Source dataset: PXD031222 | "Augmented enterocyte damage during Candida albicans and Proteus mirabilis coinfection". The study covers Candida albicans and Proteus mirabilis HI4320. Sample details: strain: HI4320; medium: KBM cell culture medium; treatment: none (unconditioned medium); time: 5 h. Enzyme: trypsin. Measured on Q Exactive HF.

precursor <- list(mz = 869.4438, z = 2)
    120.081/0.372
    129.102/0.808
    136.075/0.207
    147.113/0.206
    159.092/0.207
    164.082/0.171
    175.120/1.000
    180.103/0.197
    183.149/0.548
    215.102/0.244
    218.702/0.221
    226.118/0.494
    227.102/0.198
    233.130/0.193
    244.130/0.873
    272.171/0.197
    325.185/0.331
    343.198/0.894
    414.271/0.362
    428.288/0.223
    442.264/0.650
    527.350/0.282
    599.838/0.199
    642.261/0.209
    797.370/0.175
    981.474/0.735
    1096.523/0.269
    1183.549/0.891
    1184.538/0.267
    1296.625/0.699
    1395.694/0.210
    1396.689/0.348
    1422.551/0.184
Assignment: KDVVISDALTFMAGDR
Est. probability: 0.99
Chemical formula: C75H124N20O25S | Precursor mass error: -2.1 ppm | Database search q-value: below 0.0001 | Protein: Peptide chain release factor 3 (prfC, B4EWB0) | Residues: 338-353 | Protein's organism: Proteus mirabilis | Observed mass: 1736.873 Da
Peaks accounted for:
- imm(F), 120.081
- y1, 175.120
- int(DV), 215.102
- b2-H2O, 226.118
- b2-NH3, 227.102
- b2, 244.130
- b3-H2O, 325.185
- b3, 343.198
- a4, 414.271
- b4, 442.264
- y7, 797.370
- y9, 981.474
- y10, 1096.523
- y11, 1183.549
- y12, 1296.625
- y13, 1395.694
- y13 13C, 1396.689